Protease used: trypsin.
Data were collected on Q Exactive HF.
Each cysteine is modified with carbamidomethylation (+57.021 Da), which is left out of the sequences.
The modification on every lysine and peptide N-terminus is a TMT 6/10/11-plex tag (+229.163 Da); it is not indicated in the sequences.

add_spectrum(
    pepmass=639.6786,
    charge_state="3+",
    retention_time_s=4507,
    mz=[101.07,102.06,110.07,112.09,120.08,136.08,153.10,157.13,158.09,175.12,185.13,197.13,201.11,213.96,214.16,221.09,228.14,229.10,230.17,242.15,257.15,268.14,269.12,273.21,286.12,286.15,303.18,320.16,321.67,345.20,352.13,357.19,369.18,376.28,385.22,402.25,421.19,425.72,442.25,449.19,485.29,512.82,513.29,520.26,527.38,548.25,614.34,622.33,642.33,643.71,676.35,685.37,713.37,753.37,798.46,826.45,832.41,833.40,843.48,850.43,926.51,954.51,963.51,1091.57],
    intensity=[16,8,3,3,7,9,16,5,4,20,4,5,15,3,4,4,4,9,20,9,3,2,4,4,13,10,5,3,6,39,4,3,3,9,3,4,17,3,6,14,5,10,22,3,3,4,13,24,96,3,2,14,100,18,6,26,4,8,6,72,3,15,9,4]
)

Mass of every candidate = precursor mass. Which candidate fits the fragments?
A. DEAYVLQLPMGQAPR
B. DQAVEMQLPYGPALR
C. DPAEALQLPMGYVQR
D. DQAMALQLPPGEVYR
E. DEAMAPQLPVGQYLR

C

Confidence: near certain, 99%
Fragment annotation:
* 101.07 = imm. Q
* 102.06 = imm. E
* 112.09 = imm. R-NH3
* 136.08 = imm. Y
* 157.13 = internal-AL-CO
* 158.09 = y1-NH3
* 175.12 = y1
* 185.13 = internal-AL
* 201.11 = internal-PM-CO
* 214.16 = internal-LQ-CO
* 221.09 = internal-GY
* 228.14 = internal-VQ
* 229.10 = internal-PM
* 230.17 = intact tag
* 242.15 = internal-LQ
* 286.12 = internal-PMG
* 286.15 = y2-NH3
* 303.18 = y2
* 320.16 = internal-GYV
* 345.20 = b1
* 352.13 = internal-MGY
* 369.18 = internal-PAEA
* 385.22 = y3-NH3
* 402.25 = y3
* 425.72 = y7++
* 442.25 = b2
* 449.19 = internal-PMGY
* 485.29 = a3
* 513.29 = b3
* 548.25 = internal-PMGYV
* 614.34 = a4
* 622.33 = y5
* 642.33 = b4
* 685.37 = a5
* 713.37 = b5
* 753.37 = y6
* 798.46 = a6
* 826.45 = b6
* 833.40 = y7-NH3
* 850.43 = y7
* 926.51 = a7
* 954.51 = b7
* 963.51 = y8
* 1091.57 = y9